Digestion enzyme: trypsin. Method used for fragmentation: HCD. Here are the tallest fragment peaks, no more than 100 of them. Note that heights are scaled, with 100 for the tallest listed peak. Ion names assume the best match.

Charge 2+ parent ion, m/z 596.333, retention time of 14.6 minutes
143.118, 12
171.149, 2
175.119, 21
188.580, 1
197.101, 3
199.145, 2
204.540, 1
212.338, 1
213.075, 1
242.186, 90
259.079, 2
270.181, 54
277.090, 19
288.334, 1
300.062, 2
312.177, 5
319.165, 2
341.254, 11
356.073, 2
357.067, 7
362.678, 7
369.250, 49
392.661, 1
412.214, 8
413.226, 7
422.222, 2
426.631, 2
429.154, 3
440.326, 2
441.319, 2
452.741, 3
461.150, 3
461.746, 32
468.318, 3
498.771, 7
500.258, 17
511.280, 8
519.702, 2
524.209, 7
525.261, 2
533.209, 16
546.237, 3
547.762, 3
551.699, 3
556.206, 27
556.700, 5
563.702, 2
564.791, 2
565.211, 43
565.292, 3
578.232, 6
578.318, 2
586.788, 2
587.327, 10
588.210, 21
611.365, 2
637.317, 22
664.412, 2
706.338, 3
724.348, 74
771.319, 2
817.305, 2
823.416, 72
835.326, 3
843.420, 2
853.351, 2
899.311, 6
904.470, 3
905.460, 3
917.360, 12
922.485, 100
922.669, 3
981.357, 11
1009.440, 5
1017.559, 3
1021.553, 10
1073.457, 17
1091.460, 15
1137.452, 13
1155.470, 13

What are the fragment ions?
m/z 143.118: a1+
m/z 171.149: internal VV-CO
m/z 175.119: y1+
m/z 199.145: internal VV
m/z 242.186: a2+
m/z 270.181: b2+
m/z 312.177: y2+
m/z 319.165: y5++
m/z 341.254: a3+
m/z 362.678: y6++
m/z 369.250: b3+
m/z 412.214: y7++
m/z 413.226: y3+
m/z 440.326: a4+
m/z 452.741: y8-H2O++
m/z 461.746: y8++
m/z 468.318: b4+
m/z 500.258: y4+
m/z 511.280: y9++
m/z 587.327: p-H2O++
m/z 637.317: y5+
m/z 706.338: y6-H2O+
m/z 724.348: y6+
m/z 823.416: y7+
m/z 904.470: y8-H2O+
m/z 905.460: y8-NH3+
m/z 922.485: y8+
m/z 1021.553: y9+

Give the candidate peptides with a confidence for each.
[+42.0106]-KVVVSHSTHR (prob. 0.85) or K[+42.0106]VVVSHSTHR (prob. 0.15)
Too few site-determining ions to place the modification firmly.

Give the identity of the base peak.
m/z 922.485 is y8+: the last 8 residues (VVSHSTHR), charge 1+.

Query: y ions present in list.
y1, y2, y3, y4, y5, y6, y7, y8 and y9.

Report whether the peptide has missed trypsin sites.
1 (after K1).